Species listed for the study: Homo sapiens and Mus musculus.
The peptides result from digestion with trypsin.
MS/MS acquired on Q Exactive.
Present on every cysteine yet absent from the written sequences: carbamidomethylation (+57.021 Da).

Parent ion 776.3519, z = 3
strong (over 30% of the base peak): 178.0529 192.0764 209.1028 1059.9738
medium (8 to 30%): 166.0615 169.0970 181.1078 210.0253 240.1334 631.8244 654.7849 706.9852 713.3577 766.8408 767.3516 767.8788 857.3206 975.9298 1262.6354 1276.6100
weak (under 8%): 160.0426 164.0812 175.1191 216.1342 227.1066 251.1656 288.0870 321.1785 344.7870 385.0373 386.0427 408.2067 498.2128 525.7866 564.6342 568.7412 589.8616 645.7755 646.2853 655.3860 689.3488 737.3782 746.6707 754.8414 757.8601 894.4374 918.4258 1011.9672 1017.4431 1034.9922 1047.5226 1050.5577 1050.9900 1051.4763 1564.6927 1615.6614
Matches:
1. AHPAAEEEDDPDRPIEFSSSK, 90%
Modified residues: none | Calculated monoisotopic mass: 2326.0349 Da | Share of listed intensity explained: 47% | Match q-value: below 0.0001 | Protein match: Ubiquinol-cytochrome c reductase complex assembly factor 4 (UQCC4, Q4G0I0) | Protein positions: 36-56 | Residues whose order the peaks leave open: A1-H2, P3-A4, A5-D9, P11-D12, R13-F17, S19-K21
Interpreted peaks: 321.18 is y3 | 408.21 is y4 | 1050.56 is y9 | 525.79 is y9++ | 1262.64 is y11 | 631.82 is y11++ | 689.35 is y12++ | 975.93 is y17++ | 1059.97 is y19++ | 706.99 is y19+++ | 209.10 is b2 | 216.13 is y2-H2O | 1050.99 is y19-H2O++ | 1051.48 is y19-NH3++ | 181.11 is a2 | 169.10 is internal-PA | 240.13 is internal-PAA